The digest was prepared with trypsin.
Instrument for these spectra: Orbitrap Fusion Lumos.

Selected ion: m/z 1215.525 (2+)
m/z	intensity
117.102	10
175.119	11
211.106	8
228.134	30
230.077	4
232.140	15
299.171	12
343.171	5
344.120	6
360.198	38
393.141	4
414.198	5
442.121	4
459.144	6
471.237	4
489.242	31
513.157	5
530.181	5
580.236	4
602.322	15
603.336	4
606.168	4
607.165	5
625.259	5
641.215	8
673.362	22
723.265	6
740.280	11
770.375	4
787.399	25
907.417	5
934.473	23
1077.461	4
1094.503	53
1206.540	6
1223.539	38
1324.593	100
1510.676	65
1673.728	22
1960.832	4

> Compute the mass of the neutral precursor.
Subtract 1.00728 from the m/z and multiply the result by 2: 2429.035 Da.

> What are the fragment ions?
175.12 = y1 | 232.14 = y2 | 360.20 = y3 | 489.24 = y4 | 602.32 = y5 | 673.36 = y6 | 787.40 = y7 | 934.47 = y8 | 1094.50 = y9 | 1223.54 = y10 | 1324.59 = y11 | 1510.68 = y12 | 1673.73 = y13 | 228.13 = b2 | 299.17 = b3 | 414.20 = b4 | 343.17 = y3-NH3 | 770.38 = y7-NH3 | 211.11 = b2-NH3 | 625.26 = b6-NH3 | 740.28 = b7-NH3 | 230.08 = int. DN | 344.12 = int. DNN | 393.14 = int. NDY | 459.14 = int. DNND | 580.24 = int. YWTE

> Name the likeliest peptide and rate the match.
VQADNNDYWTEC[+57.0215]FNALEQGR
Probability correct: 0.99